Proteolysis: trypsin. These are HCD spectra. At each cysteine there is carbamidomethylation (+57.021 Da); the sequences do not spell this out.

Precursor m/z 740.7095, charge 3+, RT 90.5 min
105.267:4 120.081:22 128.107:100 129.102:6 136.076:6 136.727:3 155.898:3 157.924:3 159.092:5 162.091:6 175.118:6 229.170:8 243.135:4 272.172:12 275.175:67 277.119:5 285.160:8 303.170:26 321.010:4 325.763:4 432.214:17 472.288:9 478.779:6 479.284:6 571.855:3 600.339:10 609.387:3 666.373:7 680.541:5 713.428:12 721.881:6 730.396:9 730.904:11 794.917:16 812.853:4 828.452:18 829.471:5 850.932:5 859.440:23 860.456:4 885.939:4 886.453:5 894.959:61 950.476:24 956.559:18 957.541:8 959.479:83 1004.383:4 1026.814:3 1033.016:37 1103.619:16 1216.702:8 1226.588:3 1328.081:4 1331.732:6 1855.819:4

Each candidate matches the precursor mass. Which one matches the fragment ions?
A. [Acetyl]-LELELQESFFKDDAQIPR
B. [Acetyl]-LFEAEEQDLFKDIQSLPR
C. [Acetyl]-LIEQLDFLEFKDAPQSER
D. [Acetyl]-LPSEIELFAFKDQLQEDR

Best fit: B
b and y ions matched to peaks: 3 for A, 20 for B, 2 for C and 2 for D.

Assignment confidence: 0.99
Peak labels: y1 at 175.118, y2 at 272.172, y4 at 472.288, y5 at 600.339, y6 at 713.428, y7 at 828.452, y8 at 956.559, y8(2+) at 478.779, y9 at 1103.619, y10 at 1216.702, y11 at 1331.732, y11(2+) at 666.373, y12(2+) at 730.396, y13(2+) at 794.917, y14(2+) at 859.440, y15(2+) at 894.959, y16(2+) at 959.479, y17(2+) at 1033.016, b2 at 303.170, b3 at 432.214, y12-NH3(2+) at 721.881, y14-NH3(2+) at 850.932, y15-NH3(2+) at 886.453, y16-H2O(2+) at 950.476, b2-H2O at 285.160, a1 at 128.107, a2 at 275.175, internal FE at 277.119, imm F at 120.081, y8(2+) M+1 at 479.284, y12(2+) M+1 at 730.904